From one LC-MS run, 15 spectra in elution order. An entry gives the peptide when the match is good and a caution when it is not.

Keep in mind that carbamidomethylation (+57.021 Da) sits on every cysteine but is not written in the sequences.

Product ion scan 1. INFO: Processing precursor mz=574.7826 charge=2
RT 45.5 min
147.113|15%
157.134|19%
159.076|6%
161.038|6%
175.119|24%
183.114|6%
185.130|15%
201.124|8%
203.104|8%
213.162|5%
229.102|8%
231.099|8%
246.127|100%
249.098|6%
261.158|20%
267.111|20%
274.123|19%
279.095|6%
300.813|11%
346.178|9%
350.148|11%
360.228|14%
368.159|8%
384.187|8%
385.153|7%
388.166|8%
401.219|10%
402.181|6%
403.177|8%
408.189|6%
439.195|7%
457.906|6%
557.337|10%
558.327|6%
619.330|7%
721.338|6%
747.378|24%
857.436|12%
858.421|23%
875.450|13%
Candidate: CLQGACVVNK [99%]
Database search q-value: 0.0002; Protein: Prolow-density lipoprotein receptor-related protein 1 (Lrp1, G3V928); Residues: 4348-4357; Residues whose order the peaks leave open: C1-L2, G4-A5, C6-V7
Matched peaks:
147.113|15% y1
157.134|19% ?
159.076|6% ?
161.038|6% ?
175.119|24% ?
183.114|6% ?
185.130|15% ?
201.124|8% ?
203.104|8% ?
213.162|5% ?
229.102|8% ?
231.099|8% ?
246.127|100% a2
249.098|6% ?
261.158|20% y2
267.111|20% ?
274.123|19% b2
279.095|6% ?
300.813|11% ?
346.178|9% ?
350.148|11% ?
360.228|14% y3
368.159|8% ?
384.187|8% ?
385.153|7% b3-NH3
388.166|8% internal-GACV
401.219|10% ?
402.181|6% b3
403.177|8% ?
408.189|6% ?
439.195|7% ?
457.906|6% ?
557.337|10% ?
558.327|6% ?
619.330|7% y5
721.338|6% ?
747.378|24% y7
857.436|12% ?
858.421|23% y8-NH3
875.450|13% y8

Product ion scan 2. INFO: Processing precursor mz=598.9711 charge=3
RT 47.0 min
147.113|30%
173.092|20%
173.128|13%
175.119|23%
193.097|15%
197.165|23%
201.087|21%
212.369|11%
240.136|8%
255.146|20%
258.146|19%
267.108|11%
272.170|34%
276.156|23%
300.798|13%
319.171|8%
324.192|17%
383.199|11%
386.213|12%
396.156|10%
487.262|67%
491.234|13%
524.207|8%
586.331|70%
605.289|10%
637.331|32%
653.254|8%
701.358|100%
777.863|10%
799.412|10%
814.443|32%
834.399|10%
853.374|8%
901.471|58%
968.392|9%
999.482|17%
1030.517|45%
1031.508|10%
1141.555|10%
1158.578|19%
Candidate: KIEEHQESLDVTNPR [98%]
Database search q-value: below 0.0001; Residues whose order the peaks leave open: K1-H5
Matched peaks:
147.113|30% ?
173.092|20% ?
173.128|13% ?
175.119|23% y1
193.097|15% ?
197.165|23% ?
201.087|21% ?
212.369|11% ?
240.136|8% ?
255.146|20% y2-NH3
258.146|19% ?
267.108|11% internal-EH
272.170|34% y2
276.156|23% ?
300.798|13% ?
319.171|8% b5²⁺
324.192|17% ?
383.199|11% b6²⁺
386.213|12% y3
396.156|10% ?
487.262|67% y4
491.234|13% b8²⁺
524.207|8% internal-EEHQ
586.331|70% y5
605.289|10% b10²⁺
637.331|32% b5
653.254|8% ?
701.358|100% y6
777.863|10% ?
799.412|10% ?
814.443|32% y7
834.399|10% ?
853.374|8% ?
901.471|58% y8
968.392|9% ?
999.482|17% ?
1030.517|45% y9
1031.508|10% ?
1141.555|10% y10-NH3
1158.578|19% y10

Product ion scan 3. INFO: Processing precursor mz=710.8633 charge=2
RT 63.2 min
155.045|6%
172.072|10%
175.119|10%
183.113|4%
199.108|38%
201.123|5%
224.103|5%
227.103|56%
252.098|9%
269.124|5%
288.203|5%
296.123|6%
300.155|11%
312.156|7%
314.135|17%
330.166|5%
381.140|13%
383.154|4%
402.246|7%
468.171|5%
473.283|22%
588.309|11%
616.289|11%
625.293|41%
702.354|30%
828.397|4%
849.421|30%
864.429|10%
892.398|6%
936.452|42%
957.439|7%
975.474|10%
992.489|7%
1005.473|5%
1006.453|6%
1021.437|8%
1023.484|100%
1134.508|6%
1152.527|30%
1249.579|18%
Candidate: ISEVQTDVSVDTK [90%]
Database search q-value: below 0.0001; Protein: Twinfilin-1 (Twf1, Q5RJR2); Residues: 159-171; Residues whose order the peaks leave open: I1-S2, T6-K13
Matched peaks:
155.045|6% ?
172.072|10% ?
175.119|10% ?
183.113|4% b2-H2O
199.108|38% ?
201.123|5% b2
224.103|5% ?
227.103|56% ?
252.098|9% ?
269.124|5% ?
288.203|5% ?
296.123|6% ?
300.155|11% ?
312.156|7% b3-H2O
314.135|17% ?
330.166|5% b3
381.140|13% ?
383.154|4% ?
402.246|7% ?
468.171|5% ?
473.283|22% ?
588.309|11% ?
616.289|11% ?
625.293|41% ?
702.354|30% precursor-NH3²⁺
828.397|4% ?
849.421|30% ?
864.429|10% y8
892.398|6% ?
936.452|42% ?
957.439|7% ?
975.474|10% y9-NH3
992.489|7% y9
1005.473|5% ?
1006.453|6% ?
1021.437|8% ?
1023.484|100% ?
1134.508|6% ?
1152.527|30% ?
1249.579|18% ?
Likely co-fragmented peptide: GNPESSFNDANLR (2+), giving b2 172.072, y1 175.119, b3 269.124, y2 288.203, y3 402.246, y4 473.283, y5 588.309, y7 849.421, y8 936.452, y9 1023.484, y10 1152.527, y11 1249.579

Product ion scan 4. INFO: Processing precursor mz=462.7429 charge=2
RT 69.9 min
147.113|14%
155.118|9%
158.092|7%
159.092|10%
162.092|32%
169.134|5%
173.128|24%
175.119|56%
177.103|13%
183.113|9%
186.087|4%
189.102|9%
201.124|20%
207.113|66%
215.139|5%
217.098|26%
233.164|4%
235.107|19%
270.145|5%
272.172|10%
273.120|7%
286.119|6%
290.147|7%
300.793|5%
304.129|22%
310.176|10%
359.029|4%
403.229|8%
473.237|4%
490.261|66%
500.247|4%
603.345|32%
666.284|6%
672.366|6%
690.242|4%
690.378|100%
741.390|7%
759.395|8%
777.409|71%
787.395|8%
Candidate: FSSLSLDR [99%]
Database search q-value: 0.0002; Protein: Nicotinamide N-methyltransferase (Nnmt, A0ABK0M0V0); Residues: 211-218; Residues whose order the peaks leave open: none
Matched peaks:
147.113|14% ?
155.118|9% ?
158.092|7% y1-NH3
159.092|10% ?
162.092|32% ?
169.134|5% ?
173.128|24% internal-SL-CO
175.119|56% y1
177.103|13% ?
183.113|9% internal-SL-H2O
186.087|4% ?
189.102|9% ?
201.124|20% internal-SL
207.113|66% a2
215.139|5% ?
217.098|26% b2-H2O
233.164|4% ?
235.107|19% b2
270.145|5% ?
272.172|10% ?
273.120|7% y2-NH3
286.119|6% ?
290.147|7% y2
300.793|5% ?
304.129|22% b3-H2O
310.176|10% ?
359.029|4% ?
403.229|8% y3
473.237|4% y4-NH3
490.261|66% y4
500.247|4% ?
603.345|32% y5
666.284|6% ?
672.366|6% y6-H2O
690.242|4% ?
690.378|100% y6
741.390|7% ?
759.395|8% y7-H2O
777.409|71% y7
787.395|8% ?

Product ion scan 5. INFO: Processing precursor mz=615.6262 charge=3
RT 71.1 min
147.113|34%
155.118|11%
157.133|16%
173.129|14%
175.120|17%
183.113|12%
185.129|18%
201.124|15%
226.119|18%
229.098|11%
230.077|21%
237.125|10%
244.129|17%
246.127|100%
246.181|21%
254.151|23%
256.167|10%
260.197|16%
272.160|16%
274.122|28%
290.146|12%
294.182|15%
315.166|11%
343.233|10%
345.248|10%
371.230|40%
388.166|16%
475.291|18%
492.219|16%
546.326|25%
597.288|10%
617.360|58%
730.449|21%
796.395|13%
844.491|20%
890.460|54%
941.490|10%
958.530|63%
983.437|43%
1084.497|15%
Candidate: GGDLAAIYTPDAQHCQK [90%]
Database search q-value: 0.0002; Protein: Plasma kallikrein (Klkb1, P14272); Residues: 33-49; Residues whose order the peaks leave open: G1-D3, L4-T9, P10-Q16
Matched peaks:
147.113|34% y1
155.118|11% ?
157.133|16% ?
173.129|14% ?
175.120|17% ?
183.113|12% ?
185.129|18% ?
201.124|15% ?
226.119|18% ?
229.098|11% ?
230.077|21% b3
237.125|10% ?
244.129|17% ?
246.127|100% ?
246.181|21% ?
254.151|23% ?
256.167|10% ?
260.197|16% ?
272.160|16% ?
274.122|28% ?
290.146|12% ?
294.182|15% ?
315.166|11% ?
343.233|10% ?
345.248|10% ?
371.230|40% ?
388.166|16% ?
475.291|18% ?
492.219|16% y8²⁺
546.326|25% ?
597.288|10% ?
617.360|58% ?
730.449|21% ?
796.395|13% ?
844.491|20% ?
890.460|54% ?
941.490|10% ?
958.530|63% ?
983.437|43% y8
1084.497|15% ?

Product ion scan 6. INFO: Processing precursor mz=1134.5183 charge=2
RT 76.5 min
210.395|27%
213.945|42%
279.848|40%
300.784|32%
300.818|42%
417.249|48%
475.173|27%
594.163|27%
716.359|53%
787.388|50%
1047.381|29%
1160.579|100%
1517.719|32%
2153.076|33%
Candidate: SM[Oxidation]EQVCGGDKPYIAPSDLER [60%] or anything else [40%]
Matched peaks:
210.395|27% ?
213.945|42% ?
279.848|40% ?
300.784|32% ?
300.818|42% ?
417.249|48% y3
475.173|27% ?
594.163|27% ?
716.359|53% y6
787.388|50% y7
1047.381|29% ?
1160.579|100% y10
1517.719|32% ?
2153.076|33% ?

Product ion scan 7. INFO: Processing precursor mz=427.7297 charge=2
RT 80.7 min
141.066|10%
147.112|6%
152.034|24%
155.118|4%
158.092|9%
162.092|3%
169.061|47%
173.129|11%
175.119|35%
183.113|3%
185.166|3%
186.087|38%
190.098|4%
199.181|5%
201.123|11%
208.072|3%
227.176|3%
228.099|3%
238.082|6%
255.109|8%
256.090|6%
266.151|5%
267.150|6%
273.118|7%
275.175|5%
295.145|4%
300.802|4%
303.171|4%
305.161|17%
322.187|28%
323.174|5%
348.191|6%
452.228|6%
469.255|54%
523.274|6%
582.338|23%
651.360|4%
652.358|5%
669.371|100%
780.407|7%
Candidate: GQSLFFR [99%]
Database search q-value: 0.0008; Protein: Putative protein-lysine deacylase ABHD14B (Abhd14b, Q6DGG1); Residues: 15-21; Residues whose order the peaks leave open: G1-Q2
Matched peaks:
141.066|10% ?
147.112|6% ?
152.034|24% ?
155.118|4% ?
158.092|9% a2
162.092|3% ?
169.061|47% b2-NH3
173.129|11% internal-SL-CO
175.119|35% y1
183.113|3% internal-SL-H2O
185.166|3% ?
186.087|38% b2
190.098|4% ?
199.181|5% ?
201.123|11% internal-SL
208.072|3% ?
227.176|3% ?
228.099|3% ?
238.082|6% ?
255.109|8% b3-H2O
256.090|6% b3-NH3
266.151|5% ?
267.150|6% internal-FF-CO
273.118|7% b3
275.175|5% ?
295.145|4% internal-FF
300.802|4% ?
303.171|4% ?
305.161|17% y2-NH3
322.187|28% y2
323.174|5% ?
348.191|6% internal-SLF
452.228|6% y3-NH3
469.255|54% y3
523.274|6% ?
582.338|23% y4
651.360|4% y5-H2O
652.358|5% ?
669.371|100% y5
780.407|7% y6-NH3

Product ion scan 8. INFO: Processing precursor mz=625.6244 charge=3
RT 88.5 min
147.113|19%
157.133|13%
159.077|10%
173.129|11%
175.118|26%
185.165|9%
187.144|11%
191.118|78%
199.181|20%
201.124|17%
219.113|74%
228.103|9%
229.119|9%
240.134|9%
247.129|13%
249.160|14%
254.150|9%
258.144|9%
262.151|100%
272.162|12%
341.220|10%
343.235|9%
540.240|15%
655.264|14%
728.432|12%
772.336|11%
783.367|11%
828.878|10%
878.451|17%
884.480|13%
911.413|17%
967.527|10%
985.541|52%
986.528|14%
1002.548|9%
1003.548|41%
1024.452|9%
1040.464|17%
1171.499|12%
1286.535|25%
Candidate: FALSAVDMEQKDYDSR [99%]
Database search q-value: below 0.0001; Residues whose order the peaks leave open: F1-A2, S4-V6, Y13-D14
Matched peaks:
147.113|19% ?
157.133|13% ?
159.077|10% internal-SA
173.129|11% internal-LS-CO
175.118|26% y1
185.165|9% ?
187.144|11% ?
191.118|78% a2
199.181|20% ?
201.124|17% internal-LS
219.113|74% b2
228.103|9% ?
229.119|9% ?
240.134|9% internal-SAV-H2O
247.129|13% ?
249.160|14% ?
254.150|9% internal-ALS-H2O
258.144|9% internal-SAV
262.151|100% y2
272.162|12% internal-ALS
341.220|10% ?
343.235|9% ?
540.240|15% y4
655.264|14% y5
728.432|12% ?
772.336|11% y13²⁺
783.367|11% y6
828.878|10% y14²⁺
878.451|17% ?
884.480|13% ?
911.413|17% y7
967.527|10% ?
985.541|52% ?
986.528|14% ?
1002.548|9% ?
1003.548|41% ?
1024.452|9% ?
1040.464|17% y8
1171.499|12% y9
1286.535|25% y10

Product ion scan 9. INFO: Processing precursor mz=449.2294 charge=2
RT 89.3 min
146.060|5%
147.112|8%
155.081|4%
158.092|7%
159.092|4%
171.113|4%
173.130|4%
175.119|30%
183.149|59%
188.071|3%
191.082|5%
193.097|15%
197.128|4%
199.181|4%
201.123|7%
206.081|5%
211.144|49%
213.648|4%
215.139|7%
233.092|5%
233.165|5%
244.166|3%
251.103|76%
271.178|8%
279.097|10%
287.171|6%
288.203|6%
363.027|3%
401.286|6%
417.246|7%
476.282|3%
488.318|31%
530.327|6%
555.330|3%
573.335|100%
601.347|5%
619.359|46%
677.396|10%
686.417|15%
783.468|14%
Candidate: DYMSIIR [99%]
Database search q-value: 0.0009; Protein: Bifunctional UDP-N-acetylglucosamine 2-epimerase/N-acetylmannosamine kinase (Gne, O35826); Residues: 196-202; Residues whose order the peaks leave open: D1-Y2
Matched peaks:
146.060|5% ?
147.112|8% ?
155.081|4% ?
158.092|7% y1-NH3
159.092|4% ?
171.113|4% ?
173.130|4% ?
175.119|30% y1
183.149|59% ?
188.071|3% ?
191.082|5% ?
193.097|15% ?
197.128|4% ?
199.181|4% ?
201.123|7% ?
206.081|5% ?
211.144|49% ?
213.648|4% ?
215.139|7% ?
233.092|5% ?
233.165|5% ?
244.166|3% ?
251.103|76% a2
271.178|8% y2-NH3
279.097|10% b2
287.171|6% ?
288.203|6% y2
363.027|3% ?
401.286|6% y3
417.246|7% ?
476.282|3% ?
488.318|31% y4
530.327|6% ?
555.330|3% ?
573.335|100% ?
601.347|5% y5-H2O
619.359|46% y5
677.396|10% ?
686.417|15% ?
783.468|14% ?

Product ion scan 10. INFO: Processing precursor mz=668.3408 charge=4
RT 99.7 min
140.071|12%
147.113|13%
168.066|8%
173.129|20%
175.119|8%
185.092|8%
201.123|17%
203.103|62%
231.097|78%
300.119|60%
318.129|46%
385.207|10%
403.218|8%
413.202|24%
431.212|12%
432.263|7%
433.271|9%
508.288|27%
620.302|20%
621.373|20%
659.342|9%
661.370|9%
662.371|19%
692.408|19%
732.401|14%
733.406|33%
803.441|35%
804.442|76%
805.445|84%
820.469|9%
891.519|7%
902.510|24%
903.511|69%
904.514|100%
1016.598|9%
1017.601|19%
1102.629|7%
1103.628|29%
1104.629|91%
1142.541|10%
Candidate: TPQDAEKDPSKPEQVEAQALSVFR [90%]
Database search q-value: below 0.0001; Residues whose order the peaks leave open: T1-A17, S21-F23
Matched peaks:
140.071|12% ?
147.113|13% ?
168.066|8% ?
173.129|20% ?
175.119|8% y1
185.092|8% ?
201.123|17% ?
203.103|62% ?
231.097|78% ?
300.119|60% ?
318.129|46% ?
385.207|10% ?
403.218|8% ?
413.202|24% ?
431.212|12% ?
432.263|7% ?
433.271|9% ?
508.288|27% y4
620.302|20% ?
621.373|20% y5
659.342|9% ?
661.370|9% ?
662.371|19% ?
692.408|19% y6
732.401|14% ?
733.406|33% ?
803.441|35% y7-NH3
804.442|76% ?
805.445|84% ?
820.469|9% y7
891.519|7% ?
902.510|24% ?
903.511|69% ?
904.514|100% ?
1016.598|9% ?
1017.601|19% ?
1102.629|7% ?
1103.628|29% ?
1104.629|91% ?
1142.541|10% ?
Likely co-fragmented peptide: TESIVAATQWVK (2+), giving y1 147.113, b2 231.097, b3 318.129, b4 431.212, y3 432.263, y5 661.370, y6 732.401, y8 902.510, y10 1102.629

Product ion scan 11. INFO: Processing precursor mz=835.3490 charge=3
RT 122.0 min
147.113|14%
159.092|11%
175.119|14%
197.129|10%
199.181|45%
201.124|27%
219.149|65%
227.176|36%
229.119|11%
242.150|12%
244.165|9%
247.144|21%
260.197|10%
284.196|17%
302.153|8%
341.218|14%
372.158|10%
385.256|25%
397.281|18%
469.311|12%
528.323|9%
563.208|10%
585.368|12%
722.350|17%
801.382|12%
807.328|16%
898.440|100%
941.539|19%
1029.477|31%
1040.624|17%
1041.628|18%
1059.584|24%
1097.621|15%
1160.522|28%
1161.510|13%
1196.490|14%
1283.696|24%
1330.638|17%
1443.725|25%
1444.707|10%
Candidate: FVEM[Oxidation]LM[Oxidation]WSDHPEYPFHDEY [60%] or anything else [40%]
Matched peaks:
147.113|14% ?
159.092|11% W immonium
175.119|14% ?
197.129|10% ?
199.181|45% ?
201.124|27% ?
219.149|65% a2
227.176|36% ?
229.119|11% ?
242.150|12% ?
244.165|9% ?
247.144|21% b2
260.197|10% ?
284.196|17% ?
302.153|8% ?
341.218|14% ?
372.158|10% ?
385.256|25% ?
397.281|18% ?
469.311|12% ?
528.323|9% ?
563.208|10% y4
585.368|12% ?
722.350|17% ?
801.382|12% ?
807.328|16% y6
898.440|100% ?
941.539|19% ?
1029.477|31% ?
1040.624|17% ?
1041.628|18% ?
1059.584|24% ?
1097.621|15% ?
1160.522|28% ?
1161.510|13% ?
1196.490|14% y9
1283.696|24% ?
1330.638|17% ?
1443.725|25% ?
1444.707|10% ?

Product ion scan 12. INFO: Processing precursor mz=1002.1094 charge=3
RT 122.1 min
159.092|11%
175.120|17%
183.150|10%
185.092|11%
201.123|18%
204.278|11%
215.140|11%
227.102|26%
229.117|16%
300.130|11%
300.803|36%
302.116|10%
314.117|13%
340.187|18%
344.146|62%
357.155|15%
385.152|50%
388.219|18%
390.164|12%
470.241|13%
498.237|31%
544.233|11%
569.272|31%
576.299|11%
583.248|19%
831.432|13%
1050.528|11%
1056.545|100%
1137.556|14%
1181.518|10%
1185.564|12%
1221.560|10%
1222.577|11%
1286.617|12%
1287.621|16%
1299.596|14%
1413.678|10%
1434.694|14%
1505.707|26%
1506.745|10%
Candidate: LDDLWEDIAYGLHDQGHSQNNPEGHSG [60%] or anything else [40%]
Matched peaks:
159.092|11% W immonium
175.120|17% ?
183.150|10% ?
185.092|11% ?
201.123|18% a2
204.278|11% ?
215.140|11% ?
227.102|26% ?
229.117|16% b2
300.130|11% y3
300.803|36% ?
302.116|10% ?
314.117|13% ?
340.187|18% ?
344.146|62% b3
357.155|15% y4
385.152|50% ?
388.219|18% ?
390.164|12% ?
470.241|13% ?
498.237|31% ?
544.233|11% ?
569.272|31% ?
576.299|11% ?
583.248|19% y6
831.432|13% ?
1050.528|11% ?
1056.545|100% ?
1137.556|14% ?
1181.518|10% y22²⁺
1185.564|12% ?
1221.560|10% ?
1222.577|11% ?
1286.617|12% ?
1287.621|16% ?
1299.596|14% ?
1413.678|10% ?
1434.694|14% ?
1505.707|26% ?
1506.745|10% ?

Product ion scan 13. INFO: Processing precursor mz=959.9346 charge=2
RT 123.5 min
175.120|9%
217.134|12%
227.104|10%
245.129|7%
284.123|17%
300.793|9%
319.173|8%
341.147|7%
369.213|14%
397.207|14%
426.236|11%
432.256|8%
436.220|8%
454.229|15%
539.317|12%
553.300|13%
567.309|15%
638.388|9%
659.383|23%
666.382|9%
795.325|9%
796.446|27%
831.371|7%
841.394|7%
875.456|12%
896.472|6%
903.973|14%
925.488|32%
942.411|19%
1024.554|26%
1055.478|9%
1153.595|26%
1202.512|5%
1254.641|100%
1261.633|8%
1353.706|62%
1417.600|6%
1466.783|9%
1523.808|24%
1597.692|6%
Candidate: TGVPFSQM[Oxidation]IFFDDENR [90%]
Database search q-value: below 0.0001; Protein: Magnesium-dependent phosphatase 1 (Mdp1, D4A4U3); Residues: 111-126; Residues whose order the peaks leave open: T1-V3, P4-F5, S6-Q7, I9-F10, F11-N15
Matched peaks:
175.120|9% y1
217.134|12% ?
227.104|10% ?
245.129|7% ?
284.123|17% ?
300.793|9% ?
319.173|8% ?
341.147|7% ?
369.213|14% ?
397.207|14% ?
426.236|11% ?
432.256|8% ?
436.220|8% ?
454.229|15% ?
539.317|12% ?
553.300|13% ?
567.309|15% ?
638.388|9% ?
659.383|23% ?
666.382|9% ?
795.325|9% y6
796.446|27% ?
831.371|7% y13²⁺
841.394|7% ?
875.456|12% ?
896.472|6% ?
903.973|14% ?
925.488|32% ?
942.411|19% ?
1024.554|26% ?
1055.478|9% y8
1153.595|26% ?
1202.512|5% y9
1254.641|100% ?
1261.633|8% ?
1353.706|62% ?
1417.600|6% y11
1466.783|9% ?
1523.808|24% ?
1597.692|6% ?
Likely co-fragmented peptide: IGPEGLVTEVEHGGILGSR (2+), giving y3 319.173, b4 397.207, y4 432.256, b5 454.229, b6 567.309, y7 659.383, b7 666.382, y8 796.446, b9 896.472, y9 925.488, y10 1024.554, y11 1153.595, y12 1254.641, b12 1261.633, y13 1353.706, y15 1523.808

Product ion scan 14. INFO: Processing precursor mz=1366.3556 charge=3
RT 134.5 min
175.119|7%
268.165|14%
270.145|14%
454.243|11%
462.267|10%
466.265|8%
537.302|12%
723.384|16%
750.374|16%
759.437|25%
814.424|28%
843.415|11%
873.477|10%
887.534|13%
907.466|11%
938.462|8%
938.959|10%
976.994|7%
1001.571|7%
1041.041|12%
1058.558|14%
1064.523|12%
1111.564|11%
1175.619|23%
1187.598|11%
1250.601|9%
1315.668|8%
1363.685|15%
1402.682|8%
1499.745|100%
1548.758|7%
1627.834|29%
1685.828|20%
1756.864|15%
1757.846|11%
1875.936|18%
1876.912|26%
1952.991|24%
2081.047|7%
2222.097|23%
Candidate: LFATEATSDWLNANNVPATPVAWPSQEGQNPSLSSIRK [60%] or anything else [40%]
Matched peaks:
175.119|7% ?
268.165|14% internal-VPA
270.145|14% internal-PAT
454.243|11% internal-PVAW
462.267|10% ?
466.265|8% internal-PATPV
537.302|12% internal-PATPVA
723.384|16% ?
750.374|16% ?
759.437|25% ?
814.424|28% y15²⁺
843.415|11% ?
873.477|10% ?
887.534|13% y8
907.466|11% y16²⁺
938.462|8% ?
938.959|10% ?
976.994|7% ?
1001.571|7% y9
1041.041|12% y19²⁺
1058.558|14% ?
1064.523|12% ?
1111.564|11% ?
1175.619|23% y22²⁺
1187.598|11% ?
1250.601|9% ?
1315.668|8% ?
1363.685|15% ?
1402.682|8% b13-H2O
1499.745|100% ?
1548.758|7% ?
1627.834|29% y15
1685.828|20% ?
1756.864|15% ?
1757.846|11% ?
1875.936|18% ?
1876.912|26% ?
1952.991|24% ?
2081.047|7% y19
2222.097|23% ?

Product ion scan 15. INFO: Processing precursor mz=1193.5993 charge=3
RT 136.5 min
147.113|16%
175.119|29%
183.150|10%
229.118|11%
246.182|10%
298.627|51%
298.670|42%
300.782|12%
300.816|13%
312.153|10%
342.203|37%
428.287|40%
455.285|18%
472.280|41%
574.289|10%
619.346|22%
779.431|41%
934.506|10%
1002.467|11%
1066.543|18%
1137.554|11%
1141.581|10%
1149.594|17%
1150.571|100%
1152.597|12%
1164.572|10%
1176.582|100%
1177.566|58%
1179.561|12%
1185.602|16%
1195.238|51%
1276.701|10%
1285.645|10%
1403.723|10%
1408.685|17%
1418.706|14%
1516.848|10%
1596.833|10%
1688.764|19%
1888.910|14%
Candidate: SFEPLPVSPSDDQAMGYQLLQQTIQSVFPEVK [60%] or anything else [40%]
Matched peaks:
147.113|16% y1
175.119|29% ?
183.150|10% ?
229.118|11% ?
246.182|10% y2
298.627|51% ?
298.670|42% ?
300.782|12% ?
300.816|13% ?
312.153|10% ?
342.203|37% ?
428.287|40% ?
455.285|18% ?
472.280|41% y4
574.289|10% b5
619.346|22% y5
779.431|41% ?
934.506|10% ?
1002.467|11% ?
1066.543|18% ?
1137.554|11% ?
1141.581|10% ?
1149.594|17% ?
1150.571|100% ?
1152.597|12% ?
1164.572|10% ?
1176.582|100% ?
1177.566|58% ?
1179.561|12% ?
1185.602|16% ?
1195.238|51% ?
1276.701|10% ?
1285.645|10% ?
1403.723|10% ?
1408.685|17% ?
1418.706|14% ?
1516.848|10% y13
1596.833|10% ?
1688.764|19% ?
1888.910|14% ?

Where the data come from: The biological material was derived from Rattus norvegicus. Recorded for this sample: strain: Sprague-Dawley; material: liver; treatment: none (standard diet alone); dose: 0 mg/kg body weight; medium: standard diet; time: 12 weeks. Proteins were digested with trypsin. Which instrument and fragmentation? Q Exactive and HCD.